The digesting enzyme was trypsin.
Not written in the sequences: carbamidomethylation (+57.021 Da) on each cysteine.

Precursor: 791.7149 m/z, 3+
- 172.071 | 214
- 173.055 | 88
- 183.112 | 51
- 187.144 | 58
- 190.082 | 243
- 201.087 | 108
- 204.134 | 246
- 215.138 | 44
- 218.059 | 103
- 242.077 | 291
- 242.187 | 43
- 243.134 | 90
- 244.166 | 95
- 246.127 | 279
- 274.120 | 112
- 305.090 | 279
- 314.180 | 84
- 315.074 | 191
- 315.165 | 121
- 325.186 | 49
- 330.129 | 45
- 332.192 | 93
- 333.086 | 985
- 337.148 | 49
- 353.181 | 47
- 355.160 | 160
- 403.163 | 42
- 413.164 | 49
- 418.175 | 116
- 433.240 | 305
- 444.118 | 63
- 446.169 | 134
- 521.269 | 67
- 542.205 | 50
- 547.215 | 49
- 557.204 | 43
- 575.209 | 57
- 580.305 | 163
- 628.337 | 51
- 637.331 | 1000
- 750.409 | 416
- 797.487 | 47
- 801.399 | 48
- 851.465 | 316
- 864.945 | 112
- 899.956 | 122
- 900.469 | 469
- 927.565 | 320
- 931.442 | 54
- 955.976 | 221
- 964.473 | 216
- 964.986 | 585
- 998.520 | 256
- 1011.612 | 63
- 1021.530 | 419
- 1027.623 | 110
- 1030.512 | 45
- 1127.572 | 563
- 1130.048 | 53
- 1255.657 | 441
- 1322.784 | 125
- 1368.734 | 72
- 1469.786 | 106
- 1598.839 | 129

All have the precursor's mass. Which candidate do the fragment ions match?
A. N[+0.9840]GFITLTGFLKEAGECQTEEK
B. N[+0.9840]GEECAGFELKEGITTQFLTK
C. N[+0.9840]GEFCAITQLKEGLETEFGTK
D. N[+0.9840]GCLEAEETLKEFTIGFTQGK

Answer: D
Matching the b and y ions to the spectrum gives 1 for A, 1 for B, 1 for C and 20 for D.

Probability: 0.95
Peak annotations:
173.055	b2
187.144	internal TL-CO
201.087	internal EA
204.134	y2
215.138	internal TL
218.059	internal GC
242.187	internal LK
243.134	internal LE
246.127	internal CL-CO
274.120	internal CL
305.090	a3
314.180	y3-H2O
315.074	b3-H2O
315.165	y3-NH3
330.129	internal EAE
332.192	y3
333.086	b3
403.163	internal CLE
418.175	a4
433.240	y4
446.169	b4
547.215	a5
557.204	b5-H2O
575.209	b5
580.305	y5
628.337	y11²⁺
637.331	y6
750.409	y7
851.465	y8
899.956	y16²⁺
955.976	y17-NH3²⁺
964.473	y17²⁺
998.520	y9
1127.572	y10
1255.657	y11
1368.734	y12
1469.786	y13
1598.839	y14